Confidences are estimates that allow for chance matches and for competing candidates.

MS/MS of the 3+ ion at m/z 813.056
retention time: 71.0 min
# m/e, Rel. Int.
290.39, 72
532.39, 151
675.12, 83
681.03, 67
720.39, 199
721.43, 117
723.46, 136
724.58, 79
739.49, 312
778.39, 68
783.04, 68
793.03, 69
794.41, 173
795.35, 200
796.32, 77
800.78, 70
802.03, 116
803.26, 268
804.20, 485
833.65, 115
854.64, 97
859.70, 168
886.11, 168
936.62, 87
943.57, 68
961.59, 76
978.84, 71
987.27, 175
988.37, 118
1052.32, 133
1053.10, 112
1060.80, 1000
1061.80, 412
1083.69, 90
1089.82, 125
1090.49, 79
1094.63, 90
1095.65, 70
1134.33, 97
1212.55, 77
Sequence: (cam)-IFFSDIHFGNIQQINDDGSGR
Confidence: 80%
Other contenders: something unlisted, probability 20%
Neutral mass: 2436.146 Da
Peak labels:
  290.39 a2
  675.12 b11²⁺
  720.39 y7
  721.43 y7 M+1
  803.26 b13²⁺
  833.65 y8
  859.70 b14²⁺
  886.11 y16²⁺
  961.59 y9
  987.27 y18²⁺
  1060.80 y19²⁺
  1089.82 y10
  1094.63 b19-H2O²⁺
  1134.33 y20²⁺

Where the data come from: The biological source of the sample is Mus musculus. Sample conditions: run type: fraction series; material: brain; extract: whole proteome, in-gel tryptic digest; fraction: 1. For digestion, trypsin was used. Tandem mass spectra were obtained on LTQ Orbitrap by means of CID fragmentation. Expect fragment mass errors of up to 0.5 m/z.